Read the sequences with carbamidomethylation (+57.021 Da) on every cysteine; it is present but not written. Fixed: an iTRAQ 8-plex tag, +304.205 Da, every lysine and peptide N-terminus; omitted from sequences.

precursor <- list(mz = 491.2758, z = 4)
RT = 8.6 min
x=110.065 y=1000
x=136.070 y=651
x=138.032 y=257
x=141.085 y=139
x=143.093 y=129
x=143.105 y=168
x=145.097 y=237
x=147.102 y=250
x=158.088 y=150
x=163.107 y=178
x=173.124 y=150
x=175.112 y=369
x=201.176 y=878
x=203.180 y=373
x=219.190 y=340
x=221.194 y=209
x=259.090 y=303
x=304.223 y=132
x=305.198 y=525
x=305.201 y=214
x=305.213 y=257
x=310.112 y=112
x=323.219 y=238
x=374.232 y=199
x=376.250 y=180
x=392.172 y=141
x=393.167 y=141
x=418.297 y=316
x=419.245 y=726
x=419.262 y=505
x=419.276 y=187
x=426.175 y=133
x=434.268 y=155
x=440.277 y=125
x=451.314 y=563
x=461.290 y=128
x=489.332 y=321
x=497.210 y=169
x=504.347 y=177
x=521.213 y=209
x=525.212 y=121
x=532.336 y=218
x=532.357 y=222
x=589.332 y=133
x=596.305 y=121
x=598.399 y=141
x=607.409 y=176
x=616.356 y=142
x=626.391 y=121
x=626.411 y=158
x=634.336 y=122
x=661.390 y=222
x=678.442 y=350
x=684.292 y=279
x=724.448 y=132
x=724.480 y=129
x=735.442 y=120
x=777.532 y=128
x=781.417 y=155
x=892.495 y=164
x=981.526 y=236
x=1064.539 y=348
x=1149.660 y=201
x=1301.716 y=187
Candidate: NLEAGSDGHVAGVK
Confidence: 0.90
Formula: C70[13C]14H140N24[15N]2O27
Monoisotopic mass: 1961.0792 Da
Error: -2.6 ppm
Neutral mass: 1961.074 Da
Ions assigned:
451.314,y1
607.409,y3
678.442,y4
1301.716,y11
419.262,b1
532.336,b2
661.390,b3
504.347,a2
305.213,intact tag

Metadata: Sample from Arachis hypogaea. The sample: run type: fraction series; material: shell; extract: high-pH reversed-phase peptide fraction; itraq channels: mixed treatment conditions. Digestion protease: trypsin. Instrument | TripleTOF 5600.